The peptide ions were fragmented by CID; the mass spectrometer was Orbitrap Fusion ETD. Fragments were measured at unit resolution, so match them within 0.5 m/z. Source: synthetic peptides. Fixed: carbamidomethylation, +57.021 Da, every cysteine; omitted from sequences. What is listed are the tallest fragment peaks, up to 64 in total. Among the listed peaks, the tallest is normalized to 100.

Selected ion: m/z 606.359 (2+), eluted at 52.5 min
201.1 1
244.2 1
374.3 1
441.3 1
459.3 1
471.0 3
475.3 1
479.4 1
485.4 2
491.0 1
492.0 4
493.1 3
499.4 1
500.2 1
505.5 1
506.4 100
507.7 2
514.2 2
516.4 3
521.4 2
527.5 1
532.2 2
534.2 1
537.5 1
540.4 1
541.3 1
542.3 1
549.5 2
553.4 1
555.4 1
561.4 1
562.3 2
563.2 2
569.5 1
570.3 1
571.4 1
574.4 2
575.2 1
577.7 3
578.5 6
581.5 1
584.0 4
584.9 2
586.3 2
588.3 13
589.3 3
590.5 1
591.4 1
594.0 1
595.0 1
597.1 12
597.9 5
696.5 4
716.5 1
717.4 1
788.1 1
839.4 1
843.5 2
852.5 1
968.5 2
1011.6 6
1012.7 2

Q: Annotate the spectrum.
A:
696.5 y6
843.5 y7 +F
1011.6 y9 +PA
506.4 y9^2
516.4 b5
597.1 p-18^2
1012.7 y9 isotope

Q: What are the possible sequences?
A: SLPAFPLLEPK (probable)

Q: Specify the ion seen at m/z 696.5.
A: m/z: 696.5 | Ion: y6 | Description: the last 6 residues (PLLEPK), charge 1+